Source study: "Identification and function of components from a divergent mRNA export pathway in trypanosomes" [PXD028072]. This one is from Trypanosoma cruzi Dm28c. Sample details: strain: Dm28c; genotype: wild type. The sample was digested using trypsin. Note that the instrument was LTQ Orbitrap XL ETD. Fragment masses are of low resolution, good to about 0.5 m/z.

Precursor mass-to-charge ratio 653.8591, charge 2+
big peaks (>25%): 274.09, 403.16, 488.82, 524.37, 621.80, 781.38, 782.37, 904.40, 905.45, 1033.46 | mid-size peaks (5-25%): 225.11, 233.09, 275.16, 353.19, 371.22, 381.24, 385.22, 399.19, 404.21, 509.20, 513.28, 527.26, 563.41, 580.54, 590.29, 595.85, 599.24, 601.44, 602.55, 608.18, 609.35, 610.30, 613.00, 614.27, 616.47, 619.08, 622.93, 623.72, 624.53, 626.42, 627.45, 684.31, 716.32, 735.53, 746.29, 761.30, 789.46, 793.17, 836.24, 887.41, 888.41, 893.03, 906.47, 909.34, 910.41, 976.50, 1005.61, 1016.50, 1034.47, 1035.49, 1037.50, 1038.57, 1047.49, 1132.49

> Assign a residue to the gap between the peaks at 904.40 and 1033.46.
The interval measures 129.06 and matches glutamate (E), residue mass 129.04.

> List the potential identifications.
{"RISGVIYDEVR": "99%"}

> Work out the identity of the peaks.
y2 = 274.09; y3-H2O = 385.22; y3 = 403.16; y3 isotope = 404.21; b5 = 513.28; b6-NH3 = 609.35; b6-NH3 isotope = 610.30; b6 = 626.42; b6 isotope = 627.45; b7 = 789.46; b8-NH3 = 887.41; b8-NH3 isotope = 888.41; b8 = 904.40; b8 isotope = 905.45; b9-NH3 = 1016.50; b9 = 1033.46; b9 isotope = 1034.47; y9 = 1037.50; y9 isotope = 1038.57

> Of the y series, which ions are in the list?
y2, y3 and y9.

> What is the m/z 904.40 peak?
Ion: b8. m/z: 904.40. Corresponds to the first 8 residues (RISGVIYD), charge 1+.

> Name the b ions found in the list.
b5, b6, b7, b8 and b9.